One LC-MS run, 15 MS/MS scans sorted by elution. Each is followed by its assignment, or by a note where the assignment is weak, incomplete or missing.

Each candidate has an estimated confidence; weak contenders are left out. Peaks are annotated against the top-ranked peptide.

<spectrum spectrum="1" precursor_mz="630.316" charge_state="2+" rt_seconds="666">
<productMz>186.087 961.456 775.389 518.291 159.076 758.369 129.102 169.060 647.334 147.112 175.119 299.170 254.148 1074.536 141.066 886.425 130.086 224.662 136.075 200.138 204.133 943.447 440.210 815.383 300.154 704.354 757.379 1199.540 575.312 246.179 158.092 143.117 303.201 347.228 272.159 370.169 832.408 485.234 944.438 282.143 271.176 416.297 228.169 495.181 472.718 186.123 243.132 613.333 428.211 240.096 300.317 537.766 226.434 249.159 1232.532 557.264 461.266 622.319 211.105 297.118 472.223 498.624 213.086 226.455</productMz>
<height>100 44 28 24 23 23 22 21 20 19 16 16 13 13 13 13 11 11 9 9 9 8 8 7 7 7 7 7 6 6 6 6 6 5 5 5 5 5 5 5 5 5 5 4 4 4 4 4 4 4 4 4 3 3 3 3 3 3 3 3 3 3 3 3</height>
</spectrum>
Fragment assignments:
* 147.112 = y1
* 246.179 = y2
* 347.228 = y3
* 461.266 = y4
* 518.291 = y5
* 647.334 = y6
* 775.389 = y7
* 961.456 = y8
* 1074.536 = y9
* 537.766 = y9++
* 186.087 = b2
* 299.170 = b3
* 485.234 = b4
* 129.102 = y1-H2O
* 130.086 = y1-NH3
* 228.169 = y2-H2O
* 757.379 = y7-H2O
* 758.369 = y7-NH3
* 943.447 = y8-H2O
* 944.438 = y8-NH3
* 472.223 = y8-H2O++
* 472.718 = y8-NH3++
* 169.060 = b2-NH3
* 282.143 = b3-NH3
* 158.092 = a2
* 271.176 = a3
* 272.159 = int IE[+57.0215]-CO
* 300.154 = int IE[+57.0215]
* 428.211 = int IE[+57.0215]Q
Top candidate: ANIE[+57.0215]QEGNTVK (confidence 0.75)

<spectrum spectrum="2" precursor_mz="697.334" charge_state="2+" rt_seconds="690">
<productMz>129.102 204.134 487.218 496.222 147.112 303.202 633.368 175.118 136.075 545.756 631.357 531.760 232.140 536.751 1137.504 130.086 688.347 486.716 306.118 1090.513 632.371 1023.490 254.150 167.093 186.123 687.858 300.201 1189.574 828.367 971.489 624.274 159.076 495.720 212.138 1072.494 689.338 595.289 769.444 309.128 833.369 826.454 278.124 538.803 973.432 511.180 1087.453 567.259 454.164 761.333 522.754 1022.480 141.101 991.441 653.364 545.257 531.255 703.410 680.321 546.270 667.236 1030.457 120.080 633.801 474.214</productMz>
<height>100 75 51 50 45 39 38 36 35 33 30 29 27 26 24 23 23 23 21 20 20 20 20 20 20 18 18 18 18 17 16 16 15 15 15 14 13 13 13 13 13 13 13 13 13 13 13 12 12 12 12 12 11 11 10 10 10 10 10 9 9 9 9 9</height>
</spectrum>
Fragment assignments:
* 147.112 = y1
* 1022.480 = y9
* 1137.504 = y10
* 624.274 = b11++
* 129.102 = y1-H2O
* 130.086 = y1-NH3
* 120.080 = F immonium
Top candidate: [+57.0215]-AKDEQAAEEFAK (confidence 0.30)

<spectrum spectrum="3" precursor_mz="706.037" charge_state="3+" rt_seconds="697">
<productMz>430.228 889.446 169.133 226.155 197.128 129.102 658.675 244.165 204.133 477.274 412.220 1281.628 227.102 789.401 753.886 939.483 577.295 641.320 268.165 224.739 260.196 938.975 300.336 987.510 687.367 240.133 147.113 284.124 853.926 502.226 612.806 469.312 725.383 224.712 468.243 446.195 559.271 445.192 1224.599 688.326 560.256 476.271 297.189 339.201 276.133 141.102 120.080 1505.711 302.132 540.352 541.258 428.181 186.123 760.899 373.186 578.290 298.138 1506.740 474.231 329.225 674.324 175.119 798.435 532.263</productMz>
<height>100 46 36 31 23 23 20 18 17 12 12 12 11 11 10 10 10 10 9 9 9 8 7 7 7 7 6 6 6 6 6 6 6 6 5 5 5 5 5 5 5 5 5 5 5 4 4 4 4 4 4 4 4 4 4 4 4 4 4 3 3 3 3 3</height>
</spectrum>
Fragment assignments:
* 147.113 = y1
* 244.165 = y2
* 469.312 = y4
* 540.352 = y5
* 798.435 = y7
* 1224.599 = y11
* 612.806 = y11++
* 725.383 = y13++
* 760.899 = y14++
* 853.926 = y15++
* 889.446 = y16++
* 938.975 = y17++
* 987.510 = y18++
* 658.675 = y18+++
* 240.133 = b3
* 339.201 = b4
* 129.102 = y1-H2O
* 226.155 = y2-H2O
* 578.290 = b6-H2O
* 268.165 = int APV
* 297.189 = int APK
* 298.138 = int PAE
* 939.483 = y17++ iso1
Top candidate: AAPVAE[+57.0215]APKPAEEEEAPKPK (confidence 0.65) / AAPVAEAPKPAE[+57.0215]EEEAPKPK (confidence 0.05) / AAPVAEAPKPAEE[+57.0215]EEAPKPK (confidence 0.05)

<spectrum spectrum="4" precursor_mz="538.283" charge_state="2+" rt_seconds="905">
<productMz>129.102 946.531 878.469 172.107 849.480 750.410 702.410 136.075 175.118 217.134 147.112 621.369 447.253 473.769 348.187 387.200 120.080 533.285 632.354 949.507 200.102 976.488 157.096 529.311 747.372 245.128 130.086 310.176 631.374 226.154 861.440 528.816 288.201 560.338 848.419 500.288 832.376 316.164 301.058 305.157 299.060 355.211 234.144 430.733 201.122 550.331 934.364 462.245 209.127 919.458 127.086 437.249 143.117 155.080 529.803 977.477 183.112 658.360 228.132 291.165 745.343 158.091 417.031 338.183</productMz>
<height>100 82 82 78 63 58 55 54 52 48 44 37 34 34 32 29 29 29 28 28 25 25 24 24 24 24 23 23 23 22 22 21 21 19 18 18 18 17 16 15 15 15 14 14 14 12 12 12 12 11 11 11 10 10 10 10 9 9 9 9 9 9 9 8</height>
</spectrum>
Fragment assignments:
* 175.118 = y1
* 462.245 = y3
* 533.285 = y4
* 632.354 = y5
* 747.372 = y6
* 848.419 = y7
* 919.458 = y8
* 976.488 = y9
* 157.096 = b2
* 228.132 = b3
* 158.091 = y1-NH3
* 129.102 = a2
Top candidate: VGATDVAIC[+71.0371]R (confidence 0.75)

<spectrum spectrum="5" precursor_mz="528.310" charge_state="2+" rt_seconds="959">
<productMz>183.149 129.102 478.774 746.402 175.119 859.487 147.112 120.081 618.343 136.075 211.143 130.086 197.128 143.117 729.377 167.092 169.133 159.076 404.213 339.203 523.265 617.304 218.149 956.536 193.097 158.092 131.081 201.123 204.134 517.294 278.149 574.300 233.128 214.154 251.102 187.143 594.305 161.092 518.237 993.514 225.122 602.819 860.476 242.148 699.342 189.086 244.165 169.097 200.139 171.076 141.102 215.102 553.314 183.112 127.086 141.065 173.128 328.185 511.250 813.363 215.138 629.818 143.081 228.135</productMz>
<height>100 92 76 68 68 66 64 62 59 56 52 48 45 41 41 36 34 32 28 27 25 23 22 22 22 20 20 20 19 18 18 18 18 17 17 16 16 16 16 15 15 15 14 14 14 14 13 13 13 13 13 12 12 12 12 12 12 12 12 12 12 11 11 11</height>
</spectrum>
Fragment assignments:
* 147.112 = y1
* 218.149 = y2
* 404.213 = y3
* 517.294 = y4
* 618.343 = y5
* 746.402 = y6
* 859.487 = y7
* 956.536 = y8
* 478.774 = y8++
* 197.128 = b2
* 129.102 = y1-H2O
* 130.086 = y1-NH3
* 200.139 = y2-H2O
* 201.123 = y2-NH3
* 729.377 = y6-NH3
* 169.133 = a2
* 339.203 = int PLQ
Top candidate: VPLQTIE[+57.0215]AK (confidence 0.90)

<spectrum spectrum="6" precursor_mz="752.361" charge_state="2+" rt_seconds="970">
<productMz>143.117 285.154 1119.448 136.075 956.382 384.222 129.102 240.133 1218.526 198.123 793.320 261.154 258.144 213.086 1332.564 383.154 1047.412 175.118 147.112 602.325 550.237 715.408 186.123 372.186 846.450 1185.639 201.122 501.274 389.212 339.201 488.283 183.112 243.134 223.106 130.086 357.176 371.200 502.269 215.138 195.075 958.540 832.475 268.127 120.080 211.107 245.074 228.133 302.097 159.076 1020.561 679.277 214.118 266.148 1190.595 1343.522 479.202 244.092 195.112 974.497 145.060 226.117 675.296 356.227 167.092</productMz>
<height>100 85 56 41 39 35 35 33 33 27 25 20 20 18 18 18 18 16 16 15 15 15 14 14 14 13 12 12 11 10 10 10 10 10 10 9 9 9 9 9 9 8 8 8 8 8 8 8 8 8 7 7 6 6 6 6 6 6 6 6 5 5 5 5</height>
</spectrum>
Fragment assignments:
* 147.112 = y1
* 261.154 = y2
* 389.212 = y3
* 488.283 = y4
* 602.325 = y5
* 715.408 = y6
* 846.450 = y7
* 974.497 = y8
* 129.102 = y1-H2O
* 130.086 = y1-NH3
* 371.200 = y3-H2O
* 372.186 = y3-NH3
* 211.107 = b2-H2O
* 383.154 = b3-H2O
* 201.122 = a2
Top candidate: EVD[+57.0215]EQMINVQNK (confidence 0.30) / EVD[+57.0215]EQMLNVQNK (confidence 0.30) / E[+57.0215]VDEQMINVQNK (confidence 0.10) / [+57.0215]-EVDEQMINVQNK (confidence 0.05)

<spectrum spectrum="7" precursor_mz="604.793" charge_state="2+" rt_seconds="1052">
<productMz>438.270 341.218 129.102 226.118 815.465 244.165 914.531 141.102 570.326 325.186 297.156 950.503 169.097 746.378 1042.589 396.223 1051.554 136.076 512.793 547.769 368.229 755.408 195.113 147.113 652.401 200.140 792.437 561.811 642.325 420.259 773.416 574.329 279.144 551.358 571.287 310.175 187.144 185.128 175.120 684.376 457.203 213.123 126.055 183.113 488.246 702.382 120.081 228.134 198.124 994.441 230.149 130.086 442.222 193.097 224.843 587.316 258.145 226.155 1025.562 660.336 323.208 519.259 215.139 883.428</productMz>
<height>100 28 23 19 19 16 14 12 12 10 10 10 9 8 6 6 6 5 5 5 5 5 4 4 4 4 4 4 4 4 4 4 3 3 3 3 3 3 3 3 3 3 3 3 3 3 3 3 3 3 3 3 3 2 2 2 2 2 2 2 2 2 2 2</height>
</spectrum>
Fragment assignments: none made
Top candidate: no confident match

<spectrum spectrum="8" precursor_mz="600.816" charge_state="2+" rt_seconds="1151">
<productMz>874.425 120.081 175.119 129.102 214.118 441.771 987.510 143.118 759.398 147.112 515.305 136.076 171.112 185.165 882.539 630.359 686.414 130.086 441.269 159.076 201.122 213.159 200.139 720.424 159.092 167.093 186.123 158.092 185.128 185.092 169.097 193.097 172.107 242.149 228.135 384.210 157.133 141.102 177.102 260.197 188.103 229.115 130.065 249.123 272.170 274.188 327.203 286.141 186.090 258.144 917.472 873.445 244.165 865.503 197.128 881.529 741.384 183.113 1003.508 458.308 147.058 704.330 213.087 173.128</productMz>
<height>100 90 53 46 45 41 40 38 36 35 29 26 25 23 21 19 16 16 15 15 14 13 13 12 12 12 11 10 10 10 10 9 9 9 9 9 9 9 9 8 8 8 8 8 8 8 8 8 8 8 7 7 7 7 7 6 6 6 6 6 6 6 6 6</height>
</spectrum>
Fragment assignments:
* 175.119 = y1
* 274.188 = y2
* 458.308 = y4
* 630.359 = y5
* 759.398 = y6
* 874.425 = y7
* 987.510 = y8
* 214.118 = b3
* 327.203 = b4
* 158.092 = y1-NH3
* 741.384 = y6-H2O
* 186.123 = a3
Top candidate: GGVIDED[+57.0215]ALVR (confidence 0.75)

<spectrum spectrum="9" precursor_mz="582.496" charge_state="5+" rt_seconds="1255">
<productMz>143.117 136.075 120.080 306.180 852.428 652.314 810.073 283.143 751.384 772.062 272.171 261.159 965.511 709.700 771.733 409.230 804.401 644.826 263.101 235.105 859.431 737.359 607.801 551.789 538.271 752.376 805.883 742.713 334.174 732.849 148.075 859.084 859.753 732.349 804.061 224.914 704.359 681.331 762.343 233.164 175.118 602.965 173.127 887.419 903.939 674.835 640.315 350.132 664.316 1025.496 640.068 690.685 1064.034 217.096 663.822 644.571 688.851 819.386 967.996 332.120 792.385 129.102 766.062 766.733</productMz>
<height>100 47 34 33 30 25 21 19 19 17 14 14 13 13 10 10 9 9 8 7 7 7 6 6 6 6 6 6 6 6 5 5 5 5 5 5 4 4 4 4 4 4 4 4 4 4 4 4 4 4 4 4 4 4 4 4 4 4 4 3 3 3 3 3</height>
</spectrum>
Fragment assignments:
* 175.118 = y1
* 272.171 = y2
* 409.230 = y3
* 538.271 = y4
* 652.314 = y5
* 751.384 = y6
* 852.428 = y7
* 965.511 = y8
* 551.789 = y9++
* 690.685 = y17+++
* 1064.034 = y18++
* 709.700 = y18+++
* 742.713 = y19+++
* 771.733 = y20+++
* 810.073 = y21+++
* 334.174 = b2
* 903.939 = b15++
* 602.965 = b15+++
* 143.117 = a1
* 306.180 = a2
* 235.105 = int FD-CO
* 263.101 = int FD
* 350.132 = int FDS
* 120.080 = F immonium
* 136.075 = Y immonium
* 772.062 = y20+++ iso1
Top candidate: [+57.0215]-LYFDSVGHYSRPDVLHLTVNEHPR (confidence 0.60)

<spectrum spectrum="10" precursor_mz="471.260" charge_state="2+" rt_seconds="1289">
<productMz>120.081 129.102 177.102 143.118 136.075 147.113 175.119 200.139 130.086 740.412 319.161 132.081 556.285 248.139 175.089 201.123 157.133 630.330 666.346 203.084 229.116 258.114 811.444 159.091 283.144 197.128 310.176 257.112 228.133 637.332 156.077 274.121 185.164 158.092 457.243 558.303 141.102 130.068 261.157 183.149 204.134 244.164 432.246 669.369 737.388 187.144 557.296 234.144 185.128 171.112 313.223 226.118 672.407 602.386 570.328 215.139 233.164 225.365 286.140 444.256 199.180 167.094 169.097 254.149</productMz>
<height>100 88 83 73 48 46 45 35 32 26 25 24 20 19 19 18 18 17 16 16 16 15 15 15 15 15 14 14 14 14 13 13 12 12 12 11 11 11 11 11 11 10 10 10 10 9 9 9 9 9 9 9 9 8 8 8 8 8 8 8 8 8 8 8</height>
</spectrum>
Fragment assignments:
* 147.113 = y1
* 310.176 = y2
* 457.243 = y3
* 570.328 = y4
* 129.102 = y1-H2O
* 130.086 = y1-NH3
* 228.133 = int GGL
* 120.081 = F immonium
* 136.075 = Y immonium
Top candidate: [+57.0215]-SGGLIFYK (confidence 0.70)

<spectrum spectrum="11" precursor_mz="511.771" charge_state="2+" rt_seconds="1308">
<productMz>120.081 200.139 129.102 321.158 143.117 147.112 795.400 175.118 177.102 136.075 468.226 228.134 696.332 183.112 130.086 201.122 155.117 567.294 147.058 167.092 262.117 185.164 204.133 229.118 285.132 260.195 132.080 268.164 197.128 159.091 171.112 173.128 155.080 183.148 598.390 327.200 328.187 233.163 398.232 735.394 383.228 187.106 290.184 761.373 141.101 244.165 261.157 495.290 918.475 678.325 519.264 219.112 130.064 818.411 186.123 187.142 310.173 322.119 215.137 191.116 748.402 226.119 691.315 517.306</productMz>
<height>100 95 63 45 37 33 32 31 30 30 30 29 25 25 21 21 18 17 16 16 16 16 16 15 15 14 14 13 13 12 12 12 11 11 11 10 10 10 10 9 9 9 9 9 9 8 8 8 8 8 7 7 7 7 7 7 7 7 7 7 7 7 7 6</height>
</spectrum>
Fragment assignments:
* 147.112 = y1
* 321.158 = y2
* 468.226 = y3
* 567.294 = y4
* 696.332 = y5
* 795.400 = y6
* 228.134 = b2
* 327.200 = b3
* 129.102 = y1-H2O
* 130.086 = y1-NH3
* 678.325 = y5-H2O
* 310.173 = b3-NH3
* 200.139 = a2
* 328.187 = int VEV
* 120.081 = F immonium
Top candidate: NLVEVFC[+71.0371]K (confidence 0.90)

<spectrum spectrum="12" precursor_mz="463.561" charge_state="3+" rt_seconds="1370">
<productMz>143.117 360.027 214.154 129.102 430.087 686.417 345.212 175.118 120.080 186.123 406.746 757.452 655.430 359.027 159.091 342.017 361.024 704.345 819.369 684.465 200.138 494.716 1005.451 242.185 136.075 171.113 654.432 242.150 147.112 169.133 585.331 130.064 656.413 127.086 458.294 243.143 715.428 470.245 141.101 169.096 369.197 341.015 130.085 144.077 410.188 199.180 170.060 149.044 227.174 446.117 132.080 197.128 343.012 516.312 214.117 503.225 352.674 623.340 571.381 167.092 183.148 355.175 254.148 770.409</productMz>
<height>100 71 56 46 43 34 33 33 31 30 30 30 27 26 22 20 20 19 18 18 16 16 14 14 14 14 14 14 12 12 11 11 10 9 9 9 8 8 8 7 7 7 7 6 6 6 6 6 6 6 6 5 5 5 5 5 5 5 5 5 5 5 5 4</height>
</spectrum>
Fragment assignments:
* 175.118 = y1
* 369.197 = y2
* 470.245 = y3
* 704.345 = y5
* 352.674 = y5++
* 819.369 = y6
* 410.188 = y6++
* 1005.451 = y7
* 503.225 = y7++
* 171.113 = b2
* 494.716 = y7-NH3++
* 143.117 = a2
* 120.080 = F immonium
* 159.091 = W immonium
Top candidate: GLNVWDSFTH[+57.0215]R (confidence 0.90)

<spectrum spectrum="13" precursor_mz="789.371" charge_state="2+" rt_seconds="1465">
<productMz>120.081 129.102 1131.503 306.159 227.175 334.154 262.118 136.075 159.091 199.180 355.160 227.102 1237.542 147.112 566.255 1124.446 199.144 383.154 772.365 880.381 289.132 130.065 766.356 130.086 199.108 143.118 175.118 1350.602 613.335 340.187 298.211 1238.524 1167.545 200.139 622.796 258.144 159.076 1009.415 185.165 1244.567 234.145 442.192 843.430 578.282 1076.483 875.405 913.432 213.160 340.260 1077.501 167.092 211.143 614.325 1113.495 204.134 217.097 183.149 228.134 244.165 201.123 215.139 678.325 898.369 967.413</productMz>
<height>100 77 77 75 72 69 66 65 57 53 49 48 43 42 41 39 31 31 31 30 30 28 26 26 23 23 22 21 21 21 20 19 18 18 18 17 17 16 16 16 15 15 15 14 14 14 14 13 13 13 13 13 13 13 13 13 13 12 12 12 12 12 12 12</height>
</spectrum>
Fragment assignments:
* 147.112 = y1
* 234.145 = y2
* 578.282 = y5
* 772.365 = y6
* 1131.503 = y9
* 566.255 = y9++
* 622.796 = y10++
* 334.154 = b2
* 129.102 = y1-H2O
* 130.086 = y1-NH3
* 1113.495 = y9-H2O
* 306.159 = a2
* 120.081 = F immonium
* 159.091 = W immonium
Top candidate: WFLPFDH[+57.0215]SQESK (confidence 0.70)

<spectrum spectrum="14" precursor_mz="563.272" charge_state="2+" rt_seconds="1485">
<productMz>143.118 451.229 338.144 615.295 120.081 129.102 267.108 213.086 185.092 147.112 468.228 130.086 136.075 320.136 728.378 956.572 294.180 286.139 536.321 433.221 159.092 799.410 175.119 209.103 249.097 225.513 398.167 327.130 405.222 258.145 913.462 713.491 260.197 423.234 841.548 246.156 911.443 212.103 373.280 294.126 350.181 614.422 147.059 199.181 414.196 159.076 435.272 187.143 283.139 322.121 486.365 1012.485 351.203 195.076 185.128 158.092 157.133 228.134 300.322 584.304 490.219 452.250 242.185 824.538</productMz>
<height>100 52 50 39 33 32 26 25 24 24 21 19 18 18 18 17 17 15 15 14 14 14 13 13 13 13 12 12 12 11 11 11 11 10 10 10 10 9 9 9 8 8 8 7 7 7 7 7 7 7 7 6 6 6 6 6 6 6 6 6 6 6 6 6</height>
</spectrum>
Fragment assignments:
* 147.112 = y1
* 294.180 = y2
* 468.228 = y3
* 615.295 = y4
* 728.378 = y5
* 799.410 = y6
* 913.462 = y7
* 213.086 = b2
* 327.130 = b3
* 398.167 = b4
* 129.102 = y1-H2O
* 130.086 = y1-NH3
* 195.076 = b2-H2O
* 185.092 = a2
* 283.139 = int PNA
* 120.081 = F immonium
Top candidate: DPNAIFC[+71.0371]FK (confidence 0.90)

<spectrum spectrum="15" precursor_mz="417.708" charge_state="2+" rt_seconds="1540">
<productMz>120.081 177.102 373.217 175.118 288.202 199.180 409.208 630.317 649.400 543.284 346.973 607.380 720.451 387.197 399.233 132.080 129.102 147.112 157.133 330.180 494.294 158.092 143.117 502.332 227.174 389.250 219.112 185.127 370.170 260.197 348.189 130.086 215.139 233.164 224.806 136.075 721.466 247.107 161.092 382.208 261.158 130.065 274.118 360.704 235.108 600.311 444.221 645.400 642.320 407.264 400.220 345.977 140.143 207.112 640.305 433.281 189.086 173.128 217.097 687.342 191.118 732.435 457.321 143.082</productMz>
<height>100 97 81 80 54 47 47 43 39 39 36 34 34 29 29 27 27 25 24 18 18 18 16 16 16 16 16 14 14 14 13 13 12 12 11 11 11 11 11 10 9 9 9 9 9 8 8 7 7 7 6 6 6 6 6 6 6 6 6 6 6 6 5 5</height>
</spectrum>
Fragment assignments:
* 175.118 = y1
* 387.197 = y3
* 543.284 = y5
* 630.317 = y6
* 158.092 = y1-NH3
* 370.170 = y3-NH3
* 274.118 = b2-H2O
* 177.102 = a1
* 120.081 = F immonium
Top candidate: [+57.0215]-FSGVPDR (confidence 0.50) / FSGVPD[+57.0215]R (confidence 0.15)

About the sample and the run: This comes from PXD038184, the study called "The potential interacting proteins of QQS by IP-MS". The biological source of the sample is Arabidopsis thaliana. The protease here was trypsin. Which instrument and fragmentation? LTQ and HCD.